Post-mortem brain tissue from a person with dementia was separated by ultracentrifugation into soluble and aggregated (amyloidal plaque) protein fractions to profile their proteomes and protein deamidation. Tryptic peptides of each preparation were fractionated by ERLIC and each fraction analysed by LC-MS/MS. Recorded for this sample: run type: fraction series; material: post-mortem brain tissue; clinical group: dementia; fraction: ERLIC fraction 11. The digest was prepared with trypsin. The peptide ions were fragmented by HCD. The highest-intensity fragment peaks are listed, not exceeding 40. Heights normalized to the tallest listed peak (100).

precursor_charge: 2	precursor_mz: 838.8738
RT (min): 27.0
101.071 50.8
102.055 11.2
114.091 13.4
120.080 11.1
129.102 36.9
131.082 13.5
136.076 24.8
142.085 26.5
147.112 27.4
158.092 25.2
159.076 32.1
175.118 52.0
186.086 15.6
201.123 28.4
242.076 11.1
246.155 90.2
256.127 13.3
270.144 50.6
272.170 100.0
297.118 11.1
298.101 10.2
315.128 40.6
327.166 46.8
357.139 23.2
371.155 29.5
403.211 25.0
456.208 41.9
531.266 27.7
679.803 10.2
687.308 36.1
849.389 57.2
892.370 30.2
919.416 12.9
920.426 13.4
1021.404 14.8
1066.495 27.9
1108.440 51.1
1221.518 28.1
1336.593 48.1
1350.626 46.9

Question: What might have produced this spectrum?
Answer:
#1 [Acetyl]-VQGELSESNC[Carbamidomethyl]GAMPR, probability 0.99

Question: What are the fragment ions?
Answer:
* 101.071 = immonium Q
* 102.055 = immonium E
* 114.091 = a1
* 142.085 = b1
* 158.092 = y1-NH3
* 175.118 = y1
* 186.086 = internal QG
* 201.123 = internal LS
* 270.144 = b2
* 272.170 = y2
* 297.118 = internal QGE-H2O
* 315.128 = internal QGE
* 327.166 = b3
* 403.211 = y3
* 456.208 = b4
* 531.266 = y5
* 892.370 = y8
* 1021.404 = y9
* 1108.440 = y10
* 1221.518 = y11

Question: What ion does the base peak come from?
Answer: The peak at m/z 272.170 is y2: the last 2 residues (PR), charge 1+.

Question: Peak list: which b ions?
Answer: b1, b2, b3 and b4.